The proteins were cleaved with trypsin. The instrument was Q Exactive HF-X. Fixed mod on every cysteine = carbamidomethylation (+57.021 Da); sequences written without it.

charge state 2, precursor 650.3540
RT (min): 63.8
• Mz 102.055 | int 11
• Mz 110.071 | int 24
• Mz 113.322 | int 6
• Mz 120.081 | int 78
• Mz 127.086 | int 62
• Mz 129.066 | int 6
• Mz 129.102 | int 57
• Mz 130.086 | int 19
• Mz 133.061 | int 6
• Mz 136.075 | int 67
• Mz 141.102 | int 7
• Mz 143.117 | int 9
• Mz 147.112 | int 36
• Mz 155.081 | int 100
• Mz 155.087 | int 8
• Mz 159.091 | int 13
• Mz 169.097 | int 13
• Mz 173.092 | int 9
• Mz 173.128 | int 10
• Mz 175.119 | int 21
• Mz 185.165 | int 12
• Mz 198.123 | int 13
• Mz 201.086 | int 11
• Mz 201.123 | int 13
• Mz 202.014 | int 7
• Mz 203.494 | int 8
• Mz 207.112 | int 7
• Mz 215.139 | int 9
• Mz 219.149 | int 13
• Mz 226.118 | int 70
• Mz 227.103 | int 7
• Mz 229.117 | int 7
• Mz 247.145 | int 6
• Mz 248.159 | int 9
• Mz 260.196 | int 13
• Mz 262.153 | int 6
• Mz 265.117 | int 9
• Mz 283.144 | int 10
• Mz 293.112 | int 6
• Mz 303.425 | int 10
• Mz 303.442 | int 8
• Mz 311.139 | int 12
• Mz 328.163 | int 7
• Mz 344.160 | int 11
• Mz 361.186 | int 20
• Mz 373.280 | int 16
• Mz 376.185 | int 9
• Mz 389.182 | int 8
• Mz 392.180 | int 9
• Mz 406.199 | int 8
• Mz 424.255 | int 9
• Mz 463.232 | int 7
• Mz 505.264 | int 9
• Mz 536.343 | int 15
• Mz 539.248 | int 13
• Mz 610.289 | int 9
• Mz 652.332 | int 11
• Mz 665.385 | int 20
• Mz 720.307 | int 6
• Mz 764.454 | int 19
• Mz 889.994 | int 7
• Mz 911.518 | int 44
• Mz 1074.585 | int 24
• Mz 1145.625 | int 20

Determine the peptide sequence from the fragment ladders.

Given a precursor m/z of 650.3540 and a charge of 2+, the neutral mass equals 1298.693 Da.

y ions in order from the C-terminus, measured from water plus a proton (19.018):
y1 147.112: +128.094 = K
y2 260.196: +113.084 = L/I
y3 373.280: +113.084 = L/I
y4 536.343: +163.063 = Y
y5 665.385: +129.042 = E
y6 764.454: +99.069 = V
y7 911.518: +147.064 = F
y8 1074.585: +163.067 = Y
y9 1145.625: +71.040 = A
Spacing between the final y ion and MH+: 154.08 = possibly G + P

b series, reading in from the N-terminus, initial value a proton (1.007):
b2 155.081: +154.074 = possibly G + P
b3 226.118: +71.037 = A
b4 389.182: +163.064 = Y

So far the sequence reads (154.074 Da)AYFVEYLLK, with masses in place of the unread parts. Mass does not tell L from I, so L stands for either.

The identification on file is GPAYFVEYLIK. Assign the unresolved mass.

- GP: calculated 154.074, observed 154.074
Peptide mass: 1298.691 Da (calculated).

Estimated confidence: 99%
Peaks accounted for: 102.06 imm(E), 120.08 imm(F), 127.09 a2, 129.10 y1-H2O, 130.09 y1-NH3, 136.08 imm(Y), 141.10 internal-PA-CO, 147.11 y1, 155.08 b2, 169.10 internal-PA, 198.12 a3, 201.12 internal-VE-CO, 219.15 internal-FV-CO, 226.12 b3, 229.12 internal-VE, 247.15 internal-FV, 260.20 y2, 265.12 internal-EY-CO, 283.14 internal-YF-CO, 293.11 internal-EY, 311.14 internal-YF, 361.19 a4, 373.28 y3, 376.19 internal-FVE, 389.18 b4, 392.18 internal-VEY, 406.20 internal-EYL, 505.26 internal-VEYL, 536.34 y4, 539.25 internal-YFVE, 665.39 y5, 764.45 y6, 911.52 y7, 1074.59 y8, 1145.63 y9